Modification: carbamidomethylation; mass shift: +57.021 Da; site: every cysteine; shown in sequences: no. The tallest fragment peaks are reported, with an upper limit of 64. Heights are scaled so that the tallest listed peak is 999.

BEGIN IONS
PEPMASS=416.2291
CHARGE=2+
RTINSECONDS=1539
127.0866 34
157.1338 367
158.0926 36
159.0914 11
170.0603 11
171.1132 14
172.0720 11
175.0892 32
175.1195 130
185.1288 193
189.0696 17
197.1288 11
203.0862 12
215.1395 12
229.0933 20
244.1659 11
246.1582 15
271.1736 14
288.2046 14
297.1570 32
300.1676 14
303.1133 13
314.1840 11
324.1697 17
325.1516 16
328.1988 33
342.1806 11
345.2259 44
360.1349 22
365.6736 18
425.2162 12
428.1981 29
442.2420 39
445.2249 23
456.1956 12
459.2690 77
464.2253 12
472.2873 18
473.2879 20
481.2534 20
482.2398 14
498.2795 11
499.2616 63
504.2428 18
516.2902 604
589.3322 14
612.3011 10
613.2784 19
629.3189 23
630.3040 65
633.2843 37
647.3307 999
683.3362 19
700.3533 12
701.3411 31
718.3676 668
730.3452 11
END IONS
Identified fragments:
175.12 → y1 +R
288.20 → y2 +L
345.23 → y3 +G
459.27 → y4 +N
516.29 → y5 +G
647.33 → y6 +M
324.17 → y6^2
718.37 → y7 +A
185.13 → b2 +LA
158.09 → y1-NH3
328.20 → y3-NH3
442.24 → y4-NH3
499.26 → y5-NH3
630.30 → y6-NH3
701.34 → y7-NH3
157.13 → a2
171.11 → int GL
172.07 → int GN
175.09 → int AM-CO
189.07 → int MG
203.09 → int AM
229.09 → int GNG
303.11 → int MGN
342.18 → int GNGL
360.13 → int MGNG
Proposed peptide: LAMGNGLR, almost certain
Modifications: none
Chemical formula: C34H62N12O10S
Calculated monoisotopic mass: 830.4433 Da
Error: +0.5 ppm
Explained intensity: 87%
Bonds covered: 7 of 7
Residues the ladder does not order: none

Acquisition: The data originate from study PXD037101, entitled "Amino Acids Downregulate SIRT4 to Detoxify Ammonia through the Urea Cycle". Sample source (organism): Mus musculus. The study asks how amino acids regulate ammonia removal and shows that SIRT4 removes lysine carbamylation from ornithine transcarbamylase (OTC K307) to inactivate it. These two runs are carbamyl-lysine-enriched peptide analyses of mouse liver, used to screen for carbamylated proteins. Sample conditions: material: liver; extract: carbamyl-lysine peptide immunoenrichment. Proteins were proteolysed with trypsin. Setup: Orbitrap Fusion Lumos, HCD.